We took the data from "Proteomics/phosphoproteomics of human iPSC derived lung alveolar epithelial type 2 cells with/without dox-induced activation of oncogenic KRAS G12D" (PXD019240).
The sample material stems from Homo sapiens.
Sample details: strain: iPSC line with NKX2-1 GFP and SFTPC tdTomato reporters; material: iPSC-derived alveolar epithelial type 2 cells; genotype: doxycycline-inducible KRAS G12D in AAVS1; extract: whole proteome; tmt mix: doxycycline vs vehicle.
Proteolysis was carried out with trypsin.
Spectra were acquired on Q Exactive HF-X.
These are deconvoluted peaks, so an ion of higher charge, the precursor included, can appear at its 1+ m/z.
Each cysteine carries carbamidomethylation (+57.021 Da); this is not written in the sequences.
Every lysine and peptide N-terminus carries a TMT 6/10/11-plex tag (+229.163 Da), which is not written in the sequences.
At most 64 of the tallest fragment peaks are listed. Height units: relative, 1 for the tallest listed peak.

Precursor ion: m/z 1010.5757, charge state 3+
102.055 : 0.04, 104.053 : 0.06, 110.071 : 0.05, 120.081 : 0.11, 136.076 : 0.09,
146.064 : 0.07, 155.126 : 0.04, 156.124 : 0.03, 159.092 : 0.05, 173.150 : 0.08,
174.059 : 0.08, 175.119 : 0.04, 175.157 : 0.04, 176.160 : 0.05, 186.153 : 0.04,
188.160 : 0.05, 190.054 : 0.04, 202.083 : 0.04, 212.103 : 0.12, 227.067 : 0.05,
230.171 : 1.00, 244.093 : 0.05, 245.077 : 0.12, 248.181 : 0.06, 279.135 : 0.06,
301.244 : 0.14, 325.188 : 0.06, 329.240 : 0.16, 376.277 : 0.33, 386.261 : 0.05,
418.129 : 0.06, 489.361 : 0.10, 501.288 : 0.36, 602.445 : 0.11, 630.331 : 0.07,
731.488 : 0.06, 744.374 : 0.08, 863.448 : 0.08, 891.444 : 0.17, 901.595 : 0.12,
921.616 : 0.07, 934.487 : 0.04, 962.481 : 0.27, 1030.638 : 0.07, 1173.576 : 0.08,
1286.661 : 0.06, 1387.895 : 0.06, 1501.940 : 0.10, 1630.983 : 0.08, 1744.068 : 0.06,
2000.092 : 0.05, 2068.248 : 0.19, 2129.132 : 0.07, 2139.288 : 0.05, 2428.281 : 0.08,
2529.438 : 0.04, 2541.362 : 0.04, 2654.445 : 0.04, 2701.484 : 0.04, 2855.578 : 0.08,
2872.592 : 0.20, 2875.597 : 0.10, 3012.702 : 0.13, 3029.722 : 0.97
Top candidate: VGDEGGFAPNILENKEGLELLK [99%]
Mods: only the fixed ones | Elemental formula: C128[13C]12H228N29[15N]3O41 | Precursor mass error: -0.0 ppm | Intensity explained: 78% | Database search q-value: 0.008 | Species: Homo sapiens | Measured neutral mass: 3028.705 Da
Ion assignments: 102.055 Imm-E, 120.081 Imm-F, 212.103 internal PN, 227.067 internal DE-H2O, 230.171 intact tag, 244.093 internal EN, 245.077 internal DE, 301.244 a1, 325.188 internal PNI, 329.240 b1, 376.277 y1, 386.261 b2, 489.361 y2, 501.288 b3, 602.445 y3, 630.331 b4, 731.488 y4, 744.374 b6, 863.448 a7, 891.444 b7, 901.595 y6, 934.487 a8, 962.481 b8, 1030.638 y7, 1173.576 b10, 1286.661 b11, 1387.895 y8, 1501.940 y9, 1630.983 y10, 1744.068 y11, 2000.092 b15, 2068.248 y14, 2129.132 b16, 2139.288 y15, 2428.281 b19, 2529.438 y19, 2541.362 b20, 2654.445 b21, 2701.484 y21, 3029.722 p